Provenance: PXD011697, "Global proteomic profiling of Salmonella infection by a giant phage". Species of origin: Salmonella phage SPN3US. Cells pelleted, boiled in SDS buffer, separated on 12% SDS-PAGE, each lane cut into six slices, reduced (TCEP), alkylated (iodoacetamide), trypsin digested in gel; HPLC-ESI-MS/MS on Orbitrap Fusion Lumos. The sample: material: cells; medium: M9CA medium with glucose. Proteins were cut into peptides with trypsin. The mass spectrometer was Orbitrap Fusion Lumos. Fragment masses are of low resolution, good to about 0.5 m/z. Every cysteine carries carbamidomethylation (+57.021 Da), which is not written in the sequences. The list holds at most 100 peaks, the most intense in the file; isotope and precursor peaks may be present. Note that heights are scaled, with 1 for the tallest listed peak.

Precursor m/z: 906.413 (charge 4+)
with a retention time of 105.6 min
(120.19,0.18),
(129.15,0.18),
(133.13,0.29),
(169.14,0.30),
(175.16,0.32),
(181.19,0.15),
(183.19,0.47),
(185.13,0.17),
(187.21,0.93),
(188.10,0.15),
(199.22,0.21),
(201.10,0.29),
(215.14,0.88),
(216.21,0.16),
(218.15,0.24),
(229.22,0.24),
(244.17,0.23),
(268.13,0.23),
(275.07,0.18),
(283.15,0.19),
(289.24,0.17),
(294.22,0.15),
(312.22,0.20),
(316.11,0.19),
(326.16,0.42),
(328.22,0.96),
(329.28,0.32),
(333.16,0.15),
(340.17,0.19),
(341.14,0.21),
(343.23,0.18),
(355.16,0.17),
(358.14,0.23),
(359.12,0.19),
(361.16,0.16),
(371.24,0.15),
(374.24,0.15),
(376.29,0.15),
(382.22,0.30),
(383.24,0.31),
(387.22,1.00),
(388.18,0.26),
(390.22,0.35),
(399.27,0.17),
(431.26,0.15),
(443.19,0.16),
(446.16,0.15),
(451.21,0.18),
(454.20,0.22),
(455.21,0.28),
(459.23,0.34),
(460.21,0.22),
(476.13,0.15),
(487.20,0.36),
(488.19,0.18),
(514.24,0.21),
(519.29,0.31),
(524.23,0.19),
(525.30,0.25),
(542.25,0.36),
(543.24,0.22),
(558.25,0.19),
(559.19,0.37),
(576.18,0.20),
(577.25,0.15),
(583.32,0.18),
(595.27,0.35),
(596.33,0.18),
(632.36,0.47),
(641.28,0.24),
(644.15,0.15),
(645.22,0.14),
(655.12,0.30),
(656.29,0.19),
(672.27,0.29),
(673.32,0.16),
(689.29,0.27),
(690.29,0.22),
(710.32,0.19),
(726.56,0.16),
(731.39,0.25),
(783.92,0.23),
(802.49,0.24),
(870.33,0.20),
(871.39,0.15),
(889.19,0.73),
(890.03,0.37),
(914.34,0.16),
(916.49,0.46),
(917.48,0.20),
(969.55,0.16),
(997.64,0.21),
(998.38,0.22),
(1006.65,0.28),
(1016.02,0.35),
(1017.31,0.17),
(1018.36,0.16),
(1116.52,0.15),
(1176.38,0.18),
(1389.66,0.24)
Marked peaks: 175.16 y(1) +R, 387.22 y(3) +PD, 524.23 y(4) +H, 595.27 y(5) +A, 710.32 y(6) +D, 870.33 y(7) +C, 783.92 y(13)²⁺, 997.64 y(17)²⁺, 215.14 b(2) +TI, 328.22 b(3) +L, 459.23 b(4) +M, 187.21 a(2), 431.26 a(4), 1017.31 y(8) or y(27)-H2O³⁺, 120.19 F immonium, 388.18 y(3) iso1, 596.33 y(5) iso1
Best candidate: TILMPTLAAECSLDLGCPIDEFSAFCDAHPDR
Confidence in the match: highly likely
Modified residues: only the fixed ones
Elemental formula: C155H240N40O52S4
Calculated mass: 3621.6248 Da
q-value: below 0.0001
Neutral mass: 3621.623 Da
Order not shown by the fragments: T1-I2, P5-L15, G16-I19, D20-F25, P30-D31